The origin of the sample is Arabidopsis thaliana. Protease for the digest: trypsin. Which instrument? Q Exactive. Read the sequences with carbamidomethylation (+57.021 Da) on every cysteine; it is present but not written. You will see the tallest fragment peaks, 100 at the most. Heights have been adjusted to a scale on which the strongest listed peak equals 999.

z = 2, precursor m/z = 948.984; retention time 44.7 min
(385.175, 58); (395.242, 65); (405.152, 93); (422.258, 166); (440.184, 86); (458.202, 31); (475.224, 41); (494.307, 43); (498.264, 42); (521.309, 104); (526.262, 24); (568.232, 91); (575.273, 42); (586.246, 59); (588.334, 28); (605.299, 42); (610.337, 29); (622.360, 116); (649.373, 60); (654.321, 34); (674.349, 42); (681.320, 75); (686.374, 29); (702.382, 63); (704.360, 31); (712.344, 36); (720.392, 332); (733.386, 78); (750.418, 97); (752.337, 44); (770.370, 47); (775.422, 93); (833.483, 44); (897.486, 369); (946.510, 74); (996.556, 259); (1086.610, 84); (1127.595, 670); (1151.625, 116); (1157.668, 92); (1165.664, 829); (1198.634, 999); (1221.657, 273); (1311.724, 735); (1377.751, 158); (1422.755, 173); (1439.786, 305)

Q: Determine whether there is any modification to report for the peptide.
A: Negative.

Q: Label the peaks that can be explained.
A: 440.184 is b4-18 | 521.309 is y5 | 586.246 is b5 | 622.360 is y6 | 681.320 is b6-18 | 720.392 is y13(2+) | 733.386 is y7-17 | 750.418 is y7 | 770.370 is b7 | 775.422 is y14-18(2+) | 897.486 is y8 | 996.556 is y9 | 1127.595 is y10 | 1198.634 is y11 | 1311.724 is y12 | 1422.755 is y13-17 | 1439.786 is y13

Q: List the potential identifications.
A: EEAQQLAMVFQTVGAFK (confident, 99%)

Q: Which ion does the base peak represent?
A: m/z 1198.634: y11, the last 11 residues (AMVFQTVGAFK), charge 1+.

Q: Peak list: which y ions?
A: y5, y6, y7, y8, y9, y10, y11, y12 and y13.